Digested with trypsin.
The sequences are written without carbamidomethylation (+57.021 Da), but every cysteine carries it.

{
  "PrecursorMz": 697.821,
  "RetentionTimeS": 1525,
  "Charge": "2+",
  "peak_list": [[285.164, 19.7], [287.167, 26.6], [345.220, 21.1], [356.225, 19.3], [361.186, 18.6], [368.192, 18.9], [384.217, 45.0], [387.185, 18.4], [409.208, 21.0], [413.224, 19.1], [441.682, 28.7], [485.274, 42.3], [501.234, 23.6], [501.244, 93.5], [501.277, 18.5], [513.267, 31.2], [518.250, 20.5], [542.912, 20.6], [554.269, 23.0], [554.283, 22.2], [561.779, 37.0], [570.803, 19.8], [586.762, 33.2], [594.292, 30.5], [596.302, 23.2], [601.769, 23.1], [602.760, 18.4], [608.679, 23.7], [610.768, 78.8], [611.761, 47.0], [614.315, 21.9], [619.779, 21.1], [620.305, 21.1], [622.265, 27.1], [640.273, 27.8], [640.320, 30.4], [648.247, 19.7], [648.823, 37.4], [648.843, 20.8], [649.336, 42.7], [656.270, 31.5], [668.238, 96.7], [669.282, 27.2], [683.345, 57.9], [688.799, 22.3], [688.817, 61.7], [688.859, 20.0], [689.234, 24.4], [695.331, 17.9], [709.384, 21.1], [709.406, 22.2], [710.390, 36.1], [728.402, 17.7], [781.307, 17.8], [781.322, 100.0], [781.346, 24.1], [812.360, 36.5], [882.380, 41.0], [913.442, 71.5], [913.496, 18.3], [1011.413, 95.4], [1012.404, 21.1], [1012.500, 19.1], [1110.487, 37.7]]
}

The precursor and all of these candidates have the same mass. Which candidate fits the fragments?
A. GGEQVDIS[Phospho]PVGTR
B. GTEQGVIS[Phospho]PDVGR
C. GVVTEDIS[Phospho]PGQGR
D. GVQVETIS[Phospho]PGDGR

The peptide is GVQVETIS[Phospho]PGDGR (D). Matched b and y ions by option: 0 for A, 1 for B, 1 for C and 11 for D.

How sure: 0.99
Identified fragments:
m/z 501.244: y5
m/z 668.238: y6
m/z 781.322: y7
m/z 882.380: y8
m/z 441.682: y8++
m/z 1011.413: y9
m/z 1110.487: y10
m/z 619.779: y11++
m/z 384.217: b4
m/z 513.267: b5
m/z 614.315: b6
m/z 683.345: y7-H3PO4
m/z 913.442: y9-H3PO4
m/z 1012.500: y10-H3PO4
m/z 610.768: y11-H2O++
m/z 596.302: b6-H2O
m/z 709.384: b7-H2O
m/z 485.274: a5
m/z 648.823: precursor-H3PO4++
m/z 688.817: precursor-H2O++